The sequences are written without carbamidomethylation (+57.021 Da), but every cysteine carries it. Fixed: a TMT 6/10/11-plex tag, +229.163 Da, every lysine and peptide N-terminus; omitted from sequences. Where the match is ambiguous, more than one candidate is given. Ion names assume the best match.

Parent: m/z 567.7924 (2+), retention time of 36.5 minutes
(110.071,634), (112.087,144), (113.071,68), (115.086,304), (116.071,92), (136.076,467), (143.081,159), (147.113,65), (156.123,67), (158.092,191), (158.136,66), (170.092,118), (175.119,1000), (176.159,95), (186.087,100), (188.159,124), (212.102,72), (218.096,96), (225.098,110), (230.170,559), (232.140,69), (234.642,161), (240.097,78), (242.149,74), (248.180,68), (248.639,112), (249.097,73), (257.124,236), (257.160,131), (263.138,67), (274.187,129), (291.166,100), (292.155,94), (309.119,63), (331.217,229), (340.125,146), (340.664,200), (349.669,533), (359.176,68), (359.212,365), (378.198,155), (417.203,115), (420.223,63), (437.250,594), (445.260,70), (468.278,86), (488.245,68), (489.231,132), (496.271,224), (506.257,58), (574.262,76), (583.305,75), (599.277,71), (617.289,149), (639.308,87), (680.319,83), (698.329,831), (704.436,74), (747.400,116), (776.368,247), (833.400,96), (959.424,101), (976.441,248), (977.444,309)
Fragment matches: y1 +R at 175.119, y2 +V at 274.187, y3 +Y at 437.250, y5 +SD at 639.308, y6 +H at 776.368, b1 +E at 359.212, b2 +H at 496.271, b3 +S at 583.305, b4 +D at 698.329, b4²⁺ at 349.669, y1-NH3 at 158.092, y2-NH3 at 257.160, y3-NH3 at 420.223, b4-H2O at 680.319, b4-H2O²⁺ at 340.664, a1 at 331.217, a2 at 468.278, internal-HS at 225.098, internal-YV at 263.138, internal-HSD at 340.125, imm(H) at 110.071, imm(R-NH3) at 112.087, imm(Y) at 136.076, intact tag at 230.170
Best match: EHSDYVR
How sure: very high, 99%
Chemical formula: C46[13C]4H76N13[15N]O16
Monoisotopic mass: 1133.5668 Da
Precursor mass error: +3.0 ppm
Bonds covered: 6 of 6
Neutral mass: 1133.570 Da
Order taken from the database: none

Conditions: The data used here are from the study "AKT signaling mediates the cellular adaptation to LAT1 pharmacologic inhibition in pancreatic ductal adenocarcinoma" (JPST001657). The sample was sourced from Homo sapiens. Sample details: strain: MIA PaCa-2; material: cells. Proteolytic enzyme: trypsin. Instrument | Q Exactive.